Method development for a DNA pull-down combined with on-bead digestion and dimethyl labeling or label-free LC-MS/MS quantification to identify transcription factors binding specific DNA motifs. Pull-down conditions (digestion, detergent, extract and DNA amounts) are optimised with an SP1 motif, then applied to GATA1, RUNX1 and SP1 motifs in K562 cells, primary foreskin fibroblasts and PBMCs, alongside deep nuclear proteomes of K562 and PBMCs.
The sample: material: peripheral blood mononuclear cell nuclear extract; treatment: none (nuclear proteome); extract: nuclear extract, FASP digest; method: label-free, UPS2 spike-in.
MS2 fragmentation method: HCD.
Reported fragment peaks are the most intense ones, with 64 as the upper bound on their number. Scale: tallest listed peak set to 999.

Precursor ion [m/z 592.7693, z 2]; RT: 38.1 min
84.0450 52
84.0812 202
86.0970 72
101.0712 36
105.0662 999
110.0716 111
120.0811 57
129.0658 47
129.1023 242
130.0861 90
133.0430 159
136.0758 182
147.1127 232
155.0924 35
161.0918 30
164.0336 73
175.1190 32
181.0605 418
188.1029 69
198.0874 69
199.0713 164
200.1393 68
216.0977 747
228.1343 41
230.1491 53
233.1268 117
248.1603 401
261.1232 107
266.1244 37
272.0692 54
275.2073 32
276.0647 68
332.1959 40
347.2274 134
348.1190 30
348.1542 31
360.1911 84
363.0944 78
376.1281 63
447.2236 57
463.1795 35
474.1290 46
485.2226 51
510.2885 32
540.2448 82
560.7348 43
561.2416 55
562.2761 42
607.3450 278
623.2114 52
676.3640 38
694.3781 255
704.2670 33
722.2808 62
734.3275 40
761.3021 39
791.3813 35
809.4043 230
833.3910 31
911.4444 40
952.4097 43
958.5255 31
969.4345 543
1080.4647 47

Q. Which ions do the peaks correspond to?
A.
ion	m/z
y1 +K	147.11
y2 +T	248.16
y3 +V	347.23
y4 +Y	510.29
y5 +P	607.35
y6 +S	694.38
y7 +D	809.40
y8 +C[Carbamidomethyl]	969.43
y8^2	485.22
b2 +SQ	216.10
b3 +C[Carbamidomethyl]	376.13
y1-H2O	129.10
y1-NH3	130.09
y2-H2O	230.15
y6-H2O	676.36
y8-NH3	952.41
y9-NH3	1080.46
y9-H2O^2	540.24
b2-H2O	198.09
b2-NH3	199.07
b4-NH3	474.13
a2	188.10
int(PY-CO)	233.13
int(PY)	261.12
int(C[Carbamidomethyl]D)	276.06
int(SPY)	348.15
int(PYV)	360.19
int(C[Carbamidomethyl]DS)	363.09
int(SPYV)	447.22
int(DSPY)	463.18
imm Q-NH3	84.05
imm K-NH3	84.08
imm Q	101.07
imm C(cam)	133.04
imm Y	136.08

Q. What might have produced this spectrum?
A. SQC[Carbamidomethyl]DSPYVTK (prob. 99%)

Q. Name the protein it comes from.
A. Serine/threonine-protein kinase 24 (STK24, Q9Y6E0), residues 87 to 96.

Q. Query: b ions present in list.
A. b2 and b3.